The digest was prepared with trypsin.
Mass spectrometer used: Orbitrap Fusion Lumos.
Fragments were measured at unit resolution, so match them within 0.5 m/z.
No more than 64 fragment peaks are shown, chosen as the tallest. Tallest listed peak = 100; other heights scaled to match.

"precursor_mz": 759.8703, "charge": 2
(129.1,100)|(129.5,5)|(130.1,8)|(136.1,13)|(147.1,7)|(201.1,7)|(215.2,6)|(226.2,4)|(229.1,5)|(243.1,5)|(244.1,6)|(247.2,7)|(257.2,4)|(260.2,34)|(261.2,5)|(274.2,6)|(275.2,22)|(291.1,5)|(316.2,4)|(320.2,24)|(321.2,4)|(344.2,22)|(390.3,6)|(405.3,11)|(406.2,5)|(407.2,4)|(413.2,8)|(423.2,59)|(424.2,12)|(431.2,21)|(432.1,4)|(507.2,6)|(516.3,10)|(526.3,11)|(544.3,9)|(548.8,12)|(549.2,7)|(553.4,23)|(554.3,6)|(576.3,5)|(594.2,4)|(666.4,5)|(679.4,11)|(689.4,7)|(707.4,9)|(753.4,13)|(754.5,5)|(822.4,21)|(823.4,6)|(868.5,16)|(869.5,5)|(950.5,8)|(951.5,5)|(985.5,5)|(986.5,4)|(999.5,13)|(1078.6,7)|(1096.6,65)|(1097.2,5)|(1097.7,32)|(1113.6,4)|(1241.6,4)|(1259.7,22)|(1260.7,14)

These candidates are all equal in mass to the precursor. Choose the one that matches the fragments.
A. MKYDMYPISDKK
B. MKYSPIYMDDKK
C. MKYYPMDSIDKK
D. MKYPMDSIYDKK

Best fit: D

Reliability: 99%
Peak identities:
129.1	y1-H2O
1096.6	y9
423.2	b3
260.2	b2
553.4	y4
275.2	y2
1259.7	y10
868.5	y7
1260.7	y10 isotope
753.4	y6
999.5	y8
136.1	immonium Y
548.8	y9++
424.2	b3 isotope
405.3	b3-H2O
147.1	y1
1078.6	y9-H2O
390.3	y3
554.3	y4 isotope
754.5	y6 isotope
666.4	y5
243.1	b2-NH3
869.5	y7 isotope
257.2	y2-H2O
1241.6	y10-H2O